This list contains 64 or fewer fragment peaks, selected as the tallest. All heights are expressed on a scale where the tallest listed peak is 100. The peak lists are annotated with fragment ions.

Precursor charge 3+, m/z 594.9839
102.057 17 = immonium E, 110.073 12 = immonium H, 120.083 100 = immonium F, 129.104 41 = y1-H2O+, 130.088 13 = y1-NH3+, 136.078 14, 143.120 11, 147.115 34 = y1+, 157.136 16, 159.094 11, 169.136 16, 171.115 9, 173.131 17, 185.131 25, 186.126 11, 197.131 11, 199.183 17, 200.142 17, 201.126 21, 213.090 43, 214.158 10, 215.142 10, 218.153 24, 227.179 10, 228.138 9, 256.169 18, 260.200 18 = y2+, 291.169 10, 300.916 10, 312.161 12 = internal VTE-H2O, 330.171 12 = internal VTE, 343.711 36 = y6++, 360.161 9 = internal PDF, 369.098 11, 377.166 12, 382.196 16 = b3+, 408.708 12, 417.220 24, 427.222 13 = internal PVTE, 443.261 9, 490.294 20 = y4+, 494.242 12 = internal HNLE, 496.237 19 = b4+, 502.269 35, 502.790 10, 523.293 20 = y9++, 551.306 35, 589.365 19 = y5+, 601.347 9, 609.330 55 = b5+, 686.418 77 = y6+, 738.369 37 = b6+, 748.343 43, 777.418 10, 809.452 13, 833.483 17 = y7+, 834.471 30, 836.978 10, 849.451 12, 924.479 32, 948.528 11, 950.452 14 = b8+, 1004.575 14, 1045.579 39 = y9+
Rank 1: MIHNLEPDFPVTELK - almost certain
Elemental formula: C81H127N19O24S | Calculated monoisotopic mass: 1781.9022 Da | Share of listed intensity explained: 50% | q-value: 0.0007 | Protein: MarR family winged helix-turn-helix transcriptional regulator (RAK27_03395, A0AAW9K5T4) | Taxon: Carnobacterium maltaromaticum | Precursor neutral mass: 1781.930 Da

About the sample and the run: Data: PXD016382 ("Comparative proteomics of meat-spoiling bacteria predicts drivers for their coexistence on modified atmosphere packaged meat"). Experimental condition: material: bacterial cells; medium: meat simulation medium; time: exponential growth phase. Peptides were generated by digestion with trypsin. The mass spectrometer used was Q Exactive HF-X, with HCD as the fragmentation method.